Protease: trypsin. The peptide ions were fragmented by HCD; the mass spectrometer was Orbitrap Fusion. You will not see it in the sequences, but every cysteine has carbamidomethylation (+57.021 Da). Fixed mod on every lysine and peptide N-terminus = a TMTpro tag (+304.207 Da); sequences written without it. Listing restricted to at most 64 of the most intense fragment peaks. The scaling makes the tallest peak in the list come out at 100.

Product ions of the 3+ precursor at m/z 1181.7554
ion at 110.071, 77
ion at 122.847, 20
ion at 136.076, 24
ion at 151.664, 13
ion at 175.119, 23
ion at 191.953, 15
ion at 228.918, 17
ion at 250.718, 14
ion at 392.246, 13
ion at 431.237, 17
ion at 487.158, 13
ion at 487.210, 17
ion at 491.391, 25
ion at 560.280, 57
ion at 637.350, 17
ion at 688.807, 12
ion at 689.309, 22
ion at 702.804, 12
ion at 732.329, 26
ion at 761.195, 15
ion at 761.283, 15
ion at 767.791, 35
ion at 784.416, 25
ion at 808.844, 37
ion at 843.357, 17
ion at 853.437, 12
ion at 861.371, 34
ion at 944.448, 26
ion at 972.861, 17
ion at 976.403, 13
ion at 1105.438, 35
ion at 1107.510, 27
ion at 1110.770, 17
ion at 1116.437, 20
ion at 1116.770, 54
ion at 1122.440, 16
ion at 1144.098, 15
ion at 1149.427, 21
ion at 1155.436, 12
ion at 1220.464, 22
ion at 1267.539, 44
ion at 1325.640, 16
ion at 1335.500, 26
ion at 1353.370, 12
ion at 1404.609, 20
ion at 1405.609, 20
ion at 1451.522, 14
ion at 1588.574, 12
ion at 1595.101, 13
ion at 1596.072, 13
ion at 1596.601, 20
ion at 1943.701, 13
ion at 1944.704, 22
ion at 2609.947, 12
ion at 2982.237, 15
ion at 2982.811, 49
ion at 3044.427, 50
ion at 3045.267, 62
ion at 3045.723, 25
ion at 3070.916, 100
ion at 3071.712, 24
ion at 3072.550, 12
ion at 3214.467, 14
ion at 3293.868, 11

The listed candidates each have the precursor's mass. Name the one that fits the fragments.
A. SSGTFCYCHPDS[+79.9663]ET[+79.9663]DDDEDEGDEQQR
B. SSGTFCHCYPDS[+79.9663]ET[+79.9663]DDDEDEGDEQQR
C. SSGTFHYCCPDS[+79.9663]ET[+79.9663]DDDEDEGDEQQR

A fits best. Matched b and y ions by option: 18 for A, 16 for B and 15 for C.

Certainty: confident, 99%
Labelled peaks: 110.07 imm. H, 560.28 y_4+, 1267.54 b_8+, 808.84 b_11++, 1105.44 y_9+, 861.37 y_7+, 1107.51 b_7+, 1335.50 y_11+, 732.33 y_6+, 944.45 b_6+, 784.42 b_5+, 136.08 imm. Y, 175.12 y_1+, 1220.46 y_10+, 1405.61 b_9+ isotope, 1404.61 b_9+, 431.24 y_3+, 843.36 y_7-H2O+, 637.35 b_4+, 976.40 y_8+, 392.25 b_1+, 702.80 b_9++